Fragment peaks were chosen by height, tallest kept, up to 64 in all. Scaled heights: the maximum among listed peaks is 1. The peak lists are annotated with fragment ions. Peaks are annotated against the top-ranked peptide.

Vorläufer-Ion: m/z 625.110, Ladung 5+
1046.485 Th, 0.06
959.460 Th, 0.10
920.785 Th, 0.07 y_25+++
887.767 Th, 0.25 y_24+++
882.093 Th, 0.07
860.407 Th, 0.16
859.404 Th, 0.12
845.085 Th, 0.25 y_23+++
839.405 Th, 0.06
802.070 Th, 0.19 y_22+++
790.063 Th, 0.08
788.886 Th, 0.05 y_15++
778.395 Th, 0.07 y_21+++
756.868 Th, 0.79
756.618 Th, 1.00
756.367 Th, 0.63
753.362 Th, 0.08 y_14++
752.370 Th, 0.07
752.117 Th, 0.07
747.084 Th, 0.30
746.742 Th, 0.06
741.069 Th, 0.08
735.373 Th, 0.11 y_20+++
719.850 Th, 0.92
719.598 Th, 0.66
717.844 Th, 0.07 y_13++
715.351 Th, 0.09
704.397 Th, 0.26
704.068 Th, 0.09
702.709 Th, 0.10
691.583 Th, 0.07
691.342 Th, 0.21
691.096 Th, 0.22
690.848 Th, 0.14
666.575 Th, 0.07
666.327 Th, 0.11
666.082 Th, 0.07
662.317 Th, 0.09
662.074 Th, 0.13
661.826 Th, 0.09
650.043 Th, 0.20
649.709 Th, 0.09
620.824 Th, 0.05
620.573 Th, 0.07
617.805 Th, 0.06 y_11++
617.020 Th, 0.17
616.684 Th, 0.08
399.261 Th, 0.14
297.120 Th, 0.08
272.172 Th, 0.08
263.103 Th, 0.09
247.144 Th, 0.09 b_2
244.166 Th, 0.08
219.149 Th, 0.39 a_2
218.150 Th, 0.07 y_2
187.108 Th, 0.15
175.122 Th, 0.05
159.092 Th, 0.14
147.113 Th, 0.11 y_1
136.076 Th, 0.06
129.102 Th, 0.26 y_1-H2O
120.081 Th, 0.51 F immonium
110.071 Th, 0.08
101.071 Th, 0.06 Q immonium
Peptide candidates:
  VFDVQEAEKRQSQAAAEEVMRQCQAAAK (90%)
Modified residues: none
Calculated monoisotopic mass: 3120.5081 Da
Observed mass: 3120.514 Da
Stretches of unproven order: V1-F2, K9-Q13, A16-E17, E18-A26

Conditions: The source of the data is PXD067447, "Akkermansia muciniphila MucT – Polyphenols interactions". The sample originates from Akkermansia muciniphila ATCC BAA-835. Recorded for this sample: strain: MucT (ATCC BAA-835); material: cells; medium: basal medium; treatment: vehicle control; time: 12 h. The digest was prepared with trypsin. Mass spectrometer: Orbitrap Exploris 480. Fragmentation method: HCD.